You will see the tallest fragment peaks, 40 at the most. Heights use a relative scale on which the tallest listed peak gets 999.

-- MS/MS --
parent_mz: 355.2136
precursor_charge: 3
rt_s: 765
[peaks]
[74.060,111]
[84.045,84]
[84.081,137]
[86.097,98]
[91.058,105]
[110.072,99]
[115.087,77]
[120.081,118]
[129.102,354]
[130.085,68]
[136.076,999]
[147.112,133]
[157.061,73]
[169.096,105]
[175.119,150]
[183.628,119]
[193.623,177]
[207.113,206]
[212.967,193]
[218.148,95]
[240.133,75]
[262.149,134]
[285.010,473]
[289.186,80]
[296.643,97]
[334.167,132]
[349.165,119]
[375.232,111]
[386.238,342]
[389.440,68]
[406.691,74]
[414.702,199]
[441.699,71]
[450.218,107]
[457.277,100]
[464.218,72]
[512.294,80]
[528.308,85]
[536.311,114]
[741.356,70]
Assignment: AKPPAAAAPAAK
Confidence in the match: 99%
Next best: none
PTMs: none
Formula: C48H82N14O13
Intensity explained: 31%
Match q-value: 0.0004
Species: Bos taurus
Measured neutral mass: 1062.619 Da
Order taken from the database: A1-A6
Annotated peaks:
* 74.06 = y1²⁺
* 84.08 = imm. K-NH3
* 129.10 = y1-H2O
* 130.09 = y1-NH3
* 147.11 = y1
* 193.62 = y4²⁺
* 218.15 = y2
* 240.13 = internal PAA
* 289.19 = y3
* 386.24 = y4
* 457.28 = y5
* 528.31 = y6
* 536.31 = b6

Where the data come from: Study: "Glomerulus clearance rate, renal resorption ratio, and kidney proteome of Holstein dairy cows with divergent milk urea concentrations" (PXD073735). Species: Bos taurus. Experimental condition: strain: German Holstein; material: kidney cortex and medulla; medium: total mixed ration, 15% crude protein. Digestion protease: trypsin. The peptides were measured on Q Exactive HF.